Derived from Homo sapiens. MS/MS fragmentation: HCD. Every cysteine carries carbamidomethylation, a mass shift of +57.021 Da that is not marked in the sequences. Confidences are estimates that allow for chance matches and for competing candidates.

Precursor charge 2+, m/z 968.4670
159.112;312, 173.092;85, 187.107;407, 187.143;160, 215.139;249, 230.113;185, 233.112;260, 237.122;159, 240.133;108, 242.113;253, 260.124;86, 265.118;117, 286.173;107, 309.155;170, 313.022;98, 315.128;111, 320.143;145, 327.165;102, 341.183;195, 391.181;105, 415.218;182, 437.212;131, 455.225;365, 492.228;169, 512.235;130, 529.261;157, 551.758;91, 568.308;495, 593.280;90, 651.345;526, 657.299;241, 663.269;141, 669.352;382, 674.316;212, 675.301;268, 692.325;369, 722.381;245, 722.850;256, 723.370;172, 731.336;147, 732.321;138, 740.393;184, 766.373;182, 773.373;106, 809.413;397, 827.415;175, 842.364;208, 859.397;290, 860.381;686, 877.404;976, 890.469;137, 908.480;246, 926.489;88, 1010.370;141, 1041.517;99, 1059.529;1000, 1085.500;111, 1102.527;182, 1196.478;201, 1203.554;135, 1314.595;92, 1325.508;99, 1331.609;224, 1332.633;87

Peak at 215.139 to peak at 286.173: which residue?
Measured gap 71.034 versus residue mass 71.037: a match to alanine (A).

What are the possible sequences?
TLAENYGQPGATQITASVD
ID confidence: secure, 99%

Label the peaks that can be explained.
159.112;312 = internal SV-CO, 173.092;85 = internal AT, 187.107;407 = internal SV, 187.143;160 = a(2), 215.139;249 = b(2), 230.113;185 = internal TQ, 233.112;260 = y(2), 237.122;159 = ?, 240.133;108 = ?, 242.113;253 = internal TAS-H2O, 260.124;86 = internal TAS, 265.118;117 = ?, 286.173;107 = b(3), 309.155;170 = ?, 313.022;98 = ?, 315.128;111 = internal AEN, 320.143;145 = y(3), 327.165;102 = internal PGAT, 341.183;195 = ?, 391.181;105 = y(4), 415.218;182 = b(4), 437.212;131 = ?, 455.225;365 = internal PGATQ, 492.228;169 = y(5), 512.235;130 = b(5)-NH3, 529.261;157 = b(5), 551.758;91 = ?, 568.308;495 = internal PGATQI, 593.280;90 = ?, 651.345;526 = ?, 657.299;241 = ?, 663.269;141 = ?, 669.352;382 = ?, 674.316;212 = b(6)-H2O, 675.301;268 = b(6)-NH3, 692.325;369 = b(6), 722.381;245 = ?, 722.850;256 = ?, 723.370;172 = ?, 731.336;147 = b(7)-H2O, 732.321;138 = b(7)-NH3, 740.393;184 = ?, 766.373;182 = ?, 773.373;106 = ?, 809.413;397 = ?, 827.415;175 = ?, 842.364;208 = ?, 859.397;290 = b(8)-H2O, 860.381;686 = b(8)-NH3, 877.404;976 = b(8), 890.469;137 = ?, 908.480;246 = ?, 926.489;88 = ?, 1010.370;141 = ?, 1041.517;99 = y(11)-H2O, 1059.529;1000 = y(11), 1085.500;111 = b(11)-NH3, 1102.527;182 = b(11), 1196.478;201 = ?, 1203.554;135 = b(12), 1314.595;92 = b(13)-NH3, 1325.508;99 = ?, 1331.609;224 = b(13), 1332.633;87 = ?

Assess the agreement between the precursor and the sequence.
The error is -1.4 ppm, given a calculated m/z of 968.4684.

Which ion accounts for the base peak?
m/z 1059.529 corresponds to y(11), i.e. the last 11 residues (PGATQITASVD), charge 1+.

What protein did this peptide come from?
Tetraspanin-11 (TSPAN11, A1L157), residues 129 to 147.

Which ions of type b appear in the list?
b2, b3, b4, b5, b6, b8, b11, b12 and b13.